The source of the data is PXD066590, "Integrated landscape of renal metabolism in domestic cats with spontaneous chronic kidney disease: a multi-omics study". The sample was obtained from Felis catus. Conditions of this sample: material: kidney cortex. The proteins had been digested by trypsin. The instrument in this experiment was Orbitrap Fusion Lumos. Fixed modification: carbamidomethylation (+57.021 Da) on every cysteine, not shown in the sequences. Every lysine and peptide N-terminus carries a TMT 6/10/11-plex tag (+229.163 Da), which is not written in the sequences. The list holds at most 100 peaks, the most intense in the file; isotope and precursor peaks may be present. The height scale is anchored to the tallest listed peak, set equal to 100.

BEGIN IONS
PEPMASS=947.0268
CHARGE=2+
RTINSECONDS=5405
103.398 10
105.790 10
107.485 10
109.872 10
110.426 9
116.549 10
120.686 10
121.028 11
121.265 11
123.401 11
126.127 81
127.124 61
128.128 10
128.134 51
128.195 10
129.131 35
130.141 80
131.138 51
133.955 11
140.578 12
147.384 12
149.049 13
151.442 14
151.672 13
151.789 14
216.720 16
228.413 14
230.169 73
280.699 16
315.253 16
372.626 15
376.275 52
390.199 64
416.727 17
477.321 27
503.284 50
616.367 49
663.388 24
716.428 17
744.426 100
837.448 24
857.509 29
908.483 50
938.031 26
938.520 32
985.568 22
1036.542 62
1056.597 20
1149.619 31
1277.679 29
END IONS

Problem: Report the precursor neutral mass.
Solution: The value is 1892.039 Da, the product of (m/z − 1.00728) and 2.

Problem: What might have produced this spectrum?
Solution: CLLQIQASSGETK 99%

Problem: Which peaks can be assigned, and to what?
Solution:
- 126.13: reporter ion
- 127.12: reporter ion
- 128.13: reporter ion
- 128.13: reporter ion
- 129.13: reporter ion
- 130.14: reporter ion
- 131.14: reporter ion
- 230.17: cleaved tag
- 376.28: y1
- 390.20: b1
- 477.32: y2
- 503.28: b2
- 616.37: b3
- 663.39: y4
- 716.43: a4
- 744.43: b4
- 837.45: y6
- 857.51: b5
- 908.48: y7
- 938.03: precursor-H2O²⁺
- 938.52: precursor-NH3²⁺
- 985.57: b6
- 1036.54: y8
- 1056.60: b7
- 1149.62: y9
- 1277.68: y10